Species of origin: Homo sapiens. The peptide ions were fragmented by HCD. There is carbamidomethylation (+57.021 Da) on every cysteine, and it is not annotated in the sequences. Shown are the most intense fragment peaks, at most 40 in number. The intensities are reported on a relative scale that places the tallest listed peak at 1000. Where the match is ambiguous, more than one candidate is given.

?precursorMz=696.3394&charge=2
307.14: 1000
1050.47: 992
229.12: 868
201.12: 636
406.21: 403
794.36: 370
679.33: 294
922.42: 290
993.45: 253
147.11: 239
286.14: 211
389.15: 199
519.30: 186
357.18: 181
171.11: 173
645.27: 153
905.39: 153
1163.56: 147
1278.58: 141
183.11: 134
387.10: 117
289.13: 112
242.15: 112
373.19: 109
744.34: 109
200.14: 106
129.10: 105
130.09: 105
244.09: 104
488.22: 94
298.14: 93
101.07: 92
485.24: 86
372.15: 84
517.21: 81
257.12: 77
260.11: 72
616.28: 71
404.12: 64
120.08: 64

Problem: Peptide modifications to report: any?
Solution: None to report.

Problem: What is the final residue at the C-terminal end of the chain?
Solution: Lysine (K)

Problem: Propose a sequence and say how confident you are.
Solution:
1. IDIGAQDCLVCK	99%

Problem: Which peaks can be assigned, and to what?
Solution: 147.11 y1, 307.14 y2, 406.21 y3, 519.30 y4, 679.33 y5, 794.36 y6, 922.42 y7, 993.45 y8, 1050.47 y9, 1163.56 y10, 1278.58 y11, 229.12 b2, 129.10 y1-H2O, 130.09 y1-NH3, 289.13 y2-H2O, 905.39 y7-NH3, 201.12 a2, 171.11 int(IG), 242.15 int(IGA), 244.09 int(QD), 257.12 int(GAQ), 260.11 int(VC), 286.14 int(DIG), 357.18 int(DIGA), 372.15 int(GAQD), 373.19 int(CLV), 389.15 int(DCL), 404.12 int(QDC), 488.22 int(DCLV), 517.21 int(QDCL), 101.07 imm Q

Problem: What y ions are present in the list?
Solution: y1, y2, y3, y4, y5, y6, y7, y8, y9, y10 and y11.